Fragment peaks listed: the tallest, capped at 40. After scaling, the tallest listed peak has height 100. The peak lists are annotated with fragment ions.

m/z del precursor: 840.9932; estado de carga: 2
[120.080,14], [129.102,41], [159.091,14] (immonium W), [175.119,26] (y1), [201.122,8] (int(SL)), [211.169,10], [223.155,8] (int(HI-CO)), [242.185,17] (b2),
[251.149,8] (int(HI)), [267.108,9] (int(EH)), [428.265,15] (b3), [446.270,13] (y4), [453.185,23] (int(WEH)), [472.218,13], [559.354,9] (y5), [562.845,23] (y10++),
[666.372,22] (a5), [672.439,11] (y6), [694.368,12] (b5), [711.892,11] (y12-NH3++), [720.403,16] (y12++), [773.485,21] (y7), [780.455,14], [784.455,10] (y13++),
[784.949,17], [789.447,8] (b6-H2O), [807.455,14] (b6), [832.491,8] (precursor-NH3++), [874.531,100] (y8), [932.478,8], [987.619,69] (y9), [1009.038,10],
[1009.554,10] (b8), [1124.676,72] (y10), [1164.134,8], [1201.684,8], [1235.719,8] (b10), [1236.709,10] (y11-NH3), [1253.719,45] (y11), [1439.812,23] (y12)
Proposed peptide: LKWEHITTLIASLR [almost certain]
Modifications: none; Chemical formula: C78H129N21O20; Precursor error: -0.3 ppm; Explained intensity: 82%; Backbone bonds with an ion: 11 of 13; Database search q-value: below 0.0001; Species: Canis lupus; Measured neutral mass: 1679.972 Da

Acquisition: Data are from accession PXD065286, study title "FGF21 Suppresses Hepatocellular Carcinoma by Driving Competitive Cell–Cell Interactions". The sample is from Canis lupus familiaris. Sample conditions: strain: MDCK; material: cells; genotype: FLAG-tagged ASK1 stable expression with tetracycline-inducible Scrib shRNA; extract: biotin switch, anti-FLAG immunoprecipitation of ASK1, trypsin digest. Digestion: trypsin. The data come from Q Exactive.